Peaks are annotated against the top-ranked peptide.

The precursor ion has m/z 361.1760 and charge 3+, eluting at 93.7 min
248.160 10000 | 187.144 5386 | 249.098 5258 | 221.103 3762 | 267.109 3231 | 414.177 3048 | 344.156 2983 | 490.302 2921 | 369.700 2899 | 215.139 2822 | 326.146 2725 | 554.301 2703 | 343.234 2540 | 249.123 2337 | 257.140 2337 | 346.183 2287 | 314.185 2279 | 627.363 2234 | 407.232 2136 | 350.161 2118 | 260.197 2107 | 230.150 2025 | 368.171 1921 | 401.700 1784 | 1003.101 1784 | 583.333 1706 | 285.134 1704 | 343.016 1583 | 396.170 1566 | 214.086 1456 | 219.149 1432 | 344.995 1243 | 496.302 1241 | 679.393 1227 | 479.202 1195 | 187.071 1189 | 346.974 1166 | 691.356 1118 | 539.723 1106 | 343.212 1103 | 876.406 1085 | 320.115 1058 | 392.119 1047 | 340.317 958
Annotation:
mz,ion
260.197,y2 +LK
407.232,y3 +M[Oxidation]
554.301,y4 +F
691.356,y5 +H
346.183,y5^2
343.234,y3-CH4SO
490.302,y4-CH4SO
627.363,y5-CH4SO
314.185,y5-CH4SO^2
401.700,y6-H2O^2
Possible identities:
1) GGFEHFM[Oxidation]LK - probable
Modified residues: oxidation on M7
Formula: C50H72N12O13S
Precursor error: -0.1 ppm
Bond coverage: 4 of 8
Protein: Glutamine--fructose-6-phosphate aminotransferase [isomerizing] (glmS, Q8KG38)
Protein positions: 252-260
Organism: Chlorobaculum tepidum
Order not shown by the fragments: G1-E4, L8-K9

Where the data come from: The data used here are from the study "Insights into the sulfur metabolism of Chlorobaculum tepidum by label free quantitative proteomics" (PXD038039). Sample origin: Chlorobaculum tepidum TLS. Conditions of this sample: material: whole cell lysate; time: 40 hours post incubation. Digestion was done with trypsin. Dissociation method: HCD.